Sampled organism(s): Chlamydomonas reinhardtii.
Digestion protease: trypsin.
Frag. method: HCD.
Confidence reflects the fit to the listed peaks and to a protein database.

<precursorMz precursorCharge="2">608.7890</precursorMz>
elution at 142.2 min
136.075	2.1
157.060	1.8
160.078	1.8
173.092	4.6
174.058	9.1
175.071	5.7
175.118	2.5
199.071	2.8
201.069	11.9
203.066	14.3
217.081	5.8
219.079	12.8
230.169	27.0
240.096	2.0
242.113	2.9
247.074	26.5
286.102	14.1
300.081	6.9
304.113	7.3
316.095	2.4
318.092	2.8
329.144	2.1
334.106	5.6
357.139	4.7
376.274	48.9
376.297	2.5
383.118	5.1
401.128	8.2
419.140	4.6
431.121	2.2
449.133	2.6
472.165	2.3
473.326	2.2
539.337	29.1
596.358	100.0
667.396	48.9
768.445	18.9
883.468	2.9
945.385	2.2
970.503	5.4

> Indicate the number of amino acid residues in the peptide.
9 residues.

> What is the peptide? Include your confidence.
MDSDTAGYK(+229.16), confident

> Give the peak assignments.
ion	m/z
imm(Y)	136.075
internal TA	173.092
internal DS-CO	175.071
internal DT-H2O	199.071
internal DS	203.066
internal DT	217.081
a2	219.079
cleaved tag	230.169
b2	247.074
internal SDT-H2O	286.102
internal DSD-H2O	300.081
internal SDT	304.113
b3-H2O	316.095
internal DSD	318.092
b3	334.106
y1	376.274
internal DSDT	419.140
b4-H2O	431.121
b4	449.133
y2	539.337
y3	596.358
y4	667.396
y5	768.445
y6	883.468
y7	970.503

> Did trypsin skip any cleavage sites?
No.